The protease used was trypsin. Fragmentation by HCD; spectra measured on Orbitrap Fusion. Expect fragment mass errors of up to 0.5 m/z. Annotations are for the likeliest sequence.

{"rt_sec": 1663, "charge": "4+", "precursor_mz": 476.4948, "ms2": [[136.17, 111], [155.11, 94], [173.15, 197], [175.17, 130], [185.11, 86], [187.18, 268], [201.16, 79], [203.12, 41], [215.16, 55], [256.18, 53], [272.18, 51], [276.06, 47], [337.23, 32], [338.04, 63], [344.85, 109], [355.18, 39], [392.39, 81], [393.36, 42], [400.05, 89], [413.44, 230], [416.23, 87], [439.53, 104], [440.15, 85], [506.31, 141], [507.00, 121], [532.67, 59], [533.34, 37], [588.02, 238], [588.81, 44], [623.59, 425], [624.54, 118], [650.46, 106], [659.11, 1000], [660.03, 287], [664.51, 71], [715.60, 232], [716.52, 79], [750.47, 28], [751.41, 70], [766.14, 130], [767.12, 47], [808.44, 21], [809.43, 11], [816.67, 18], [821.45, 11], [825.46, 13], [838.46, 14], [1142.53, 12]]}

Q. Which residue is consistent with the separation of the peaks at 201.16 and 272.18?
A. The peaks are 71.02 apart, matching alanine (A) with residue mass 71.04.

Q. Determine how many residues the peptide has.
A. Its length is 17 residues.

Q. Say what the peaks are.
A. {"y1 +R": 175.17, "y6++": 344.85, "y7 +H": 825.46, "y7++": 413.44, "y8++ +W": 506.31, "y8+++": 338.04, "y9++ +Y": 588.02, "y9+++": 392.39, "y10++ +A": 623.59, "y10+++": 416.23, "y11++ +A": 659.11, "y11+++": 439.53, "y12++ +I": 715.60, "y13++ +T": 766.14, "b2 +EA": 201.16, "b3 +A": 272.18, "b4++ +T": 187.18, "b14++": 751.41, "y7-NH3": 808.44, "b4-H2O": 355.18, "a2": 173.15, "immonium Y": 136.17, "y7-NH3 13C": 809.43}

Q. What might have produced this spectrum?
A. EAATTIAAYWHGTQARR - very high

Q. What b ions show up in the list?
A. b2, b3, b4 and b14.

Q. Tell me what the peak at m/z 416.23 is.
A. m/z 416.23 represents y10+++, namely the last 10 residues (AYWHGTQARR), charge 3+.

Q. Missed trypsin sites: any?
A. 1; cleavage was missed after R16.